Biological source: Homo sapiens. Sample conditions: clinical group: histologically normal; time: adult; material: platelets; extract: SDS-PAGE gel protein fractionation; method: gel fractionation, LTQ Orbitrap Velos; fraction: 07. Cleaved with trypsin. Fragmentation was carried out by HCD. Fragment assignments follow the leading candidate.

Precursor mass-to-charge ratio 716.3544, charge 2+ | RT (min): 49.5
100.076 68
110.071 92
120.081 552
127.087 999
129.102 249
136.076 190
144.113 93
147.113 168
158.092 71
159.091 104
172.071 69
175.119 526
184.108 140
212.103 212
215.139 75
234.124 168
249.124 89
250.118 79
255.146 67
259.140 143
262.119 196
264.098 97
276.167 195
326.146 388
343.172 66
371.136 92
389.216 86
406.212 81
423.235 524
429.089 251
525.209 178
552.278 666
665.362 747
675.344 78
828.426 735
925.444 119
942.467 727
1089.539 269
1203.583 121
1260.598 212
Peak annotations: y1 +R at 175.119, y2 +T at 276.167, y3 +F at 423.235, y4 +E at 552.278, y5 +I at 665.362, y6 +Y at 828.426, y7 +N at 942.467, y8 +F at 1089.539, y9 +N at 1203.583, y10 +G at 1260.598, b3 +[Carbamyl]-KGN at 343.172, y1-NH3 at 158.092, y2-NH3 at 259.140, y3-NH3 at 406.212, y7-NH3 at 925.444, b2-NH3 at 212.103, b3-NH3 at 326.146, a1 at 144.113, int GN at 172.071, int NF-CO at 234.124, int FT at 249.124, int NF at 262.119, immonium F at 120.081, immonium Y at 136.076
Top candidate: [Carbamyl]-KGNFNYIEFTR (99%)
Formula: C65H94N18O19; Calculated mass: 1430.6943 Da; Precursor mass error: -0.0 ppm; Matched intensity: 72%; Bond coverage: 10 of 10; Neutral mass: 1430.694 Da